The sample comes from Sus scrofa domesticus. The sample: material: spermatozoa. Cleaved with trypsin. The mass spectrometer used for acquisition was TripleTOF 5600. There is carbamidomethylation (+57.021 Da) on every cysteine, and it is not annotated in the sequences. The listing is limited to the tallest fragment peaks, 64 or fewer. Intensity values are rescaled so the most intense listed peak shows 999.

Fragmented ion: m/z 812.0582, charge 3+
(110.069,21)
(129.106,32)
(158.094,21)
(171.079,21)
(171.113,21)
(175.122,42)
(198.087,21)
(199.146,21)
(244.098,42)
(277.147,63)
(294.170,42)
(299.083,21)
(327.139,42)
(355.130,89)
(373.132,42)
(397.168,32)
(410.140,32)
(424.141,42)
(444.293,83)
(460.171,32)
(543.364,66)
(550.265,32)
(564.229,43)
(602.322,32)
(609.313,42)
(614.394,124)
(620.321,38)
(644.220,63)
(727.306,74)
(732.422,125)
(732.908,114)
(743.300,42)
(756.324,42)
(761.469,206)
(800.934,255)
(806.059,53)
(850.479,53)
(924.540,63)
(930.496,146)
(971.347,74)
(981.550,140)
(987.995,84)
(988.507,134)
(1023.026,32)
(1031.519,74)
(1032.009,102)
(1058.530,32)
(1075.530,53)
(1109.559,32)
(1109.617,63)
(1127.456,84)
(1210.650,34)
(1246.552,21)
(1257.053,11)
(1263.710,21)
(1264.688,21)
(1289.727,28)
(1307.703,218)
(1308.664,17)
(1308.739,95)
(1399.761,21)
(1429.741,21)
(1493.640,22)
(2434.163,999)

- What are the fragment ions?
  175.122  y(1) +R
444.293  y(4) +AVV
543.364  y(5) +V
614.394  y(6) +A
761.469  y(7) +F
924.540  y(8) +Y
981.550  y(9) +G
1109.617  y(10) +Q
1210.650  y(11) +T
1307.703  y(12) +P
732.422  y(13)(2+) +R
800.934  y(14)(2+) +H
850.479  y(15)(2+) +V
930.496  y(16)(2+) +C
987.995  y(17)(2+) +D
1031.519  y(18)(2+) +S
373.132  b(4)
460.171  b(5) +S
971.347  b(9)
1127.456  b(10) +R
564.229  b(10)(2+)
727.306  b(13)(2+) +PTQ
158.094  y(1)-NH3
1109.559  y(20)-H2O(2+)
355.130  b(4)-H2O
171.079  a(2)
806.059  prec-H2O(3+)
2434.163  prec
171.113  internal AV
199.146  internal VV
397.168  internal CVH
110.069  immonium H

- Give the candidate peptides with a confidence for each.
  #1 [Gln->pyro-Glu]-QSSSSDCVHRPTQGYFAVAVVR: 0.99

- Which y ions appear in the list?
  y1, y4, y5, y6, y7, y8, y9, y10, y11, y12, y13, y14, y15, y16, y17 and y18.

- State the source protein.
  Lactotransferrin (LTF, P14632), residues 434 to 455 (other genes whose proteins hold it: 4).